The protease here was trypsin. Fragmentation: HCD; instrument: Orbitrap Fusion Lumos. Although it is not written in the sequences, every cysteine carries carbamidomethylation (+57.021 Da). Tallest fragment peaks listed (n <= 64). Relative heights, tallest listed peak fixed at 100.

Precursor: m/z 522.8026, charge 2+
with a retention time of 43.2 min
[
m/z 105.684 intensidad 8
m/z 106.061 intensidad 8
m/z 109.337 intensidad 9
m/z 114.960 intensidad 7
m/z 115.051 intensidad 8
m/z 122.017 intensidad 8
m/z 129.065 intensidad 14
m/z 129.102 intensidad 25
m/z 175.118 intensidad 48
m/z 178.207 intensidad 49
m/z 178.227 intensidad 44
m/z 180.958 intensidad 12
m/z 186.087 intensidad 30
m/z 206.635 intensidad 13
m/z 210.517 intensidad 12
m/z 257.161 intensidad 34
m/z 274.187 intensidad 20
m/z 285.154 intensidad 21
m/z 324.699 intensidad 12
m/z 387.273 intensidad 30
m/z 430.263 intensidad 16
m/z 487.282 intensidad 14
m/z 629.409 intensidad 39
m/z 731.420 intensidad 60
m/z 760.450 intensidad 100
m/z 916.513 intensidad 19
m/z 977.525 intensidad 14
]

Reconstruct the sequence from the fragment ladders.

For precursor m/z 522.8026 and charge 2+: neutral mass 1043.591 Da.

y series, reading in from the C-terminus, initial value water plus a proton (19.018):
y1 175.118: +156.100 = R
y2 274.187: +99.069 = V
y3 387.273: +113.086 = L/I
y? 629.409: +242.136 = a mass that would fit E + L/I, or K + N
y? 760.450: +131.041 = M
From: last y ion; to: whole peptide (MH+); difference: 284.15 = a mass that would fit Q + R

b ladder, starting at 1.007 for a proton, read from the N-terminus:
b? 129.065: +128.058 = a mass that would fit Q, or A + G
b? 186.087: +57.022 = G
b? 285.154: +99.067 = V

Partial sequence: [gap 128.058]GVM[gap 242.136]LVR. Leu and Ile weigh the same, so both are written L.

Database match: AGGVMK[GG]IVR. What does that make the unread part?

Gap 128.058 -> AG (128.059)
Gap 242.136 -> K[GG] (242.138)
Whole peptide: calculated 1043.591 Da, measured 1043.591.

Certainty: 0.99
Marked peaks: 115.05: int. GG | 129.07: b2 | 175.12: y1 | 186.09: b3 | 257.16: y2-NH3 | 274.19: y2 | 285.15: b4 | 387.27: y3 | 430.26: y6++ | 487.28: y8++ | 629.41: y4 | 760.45: y5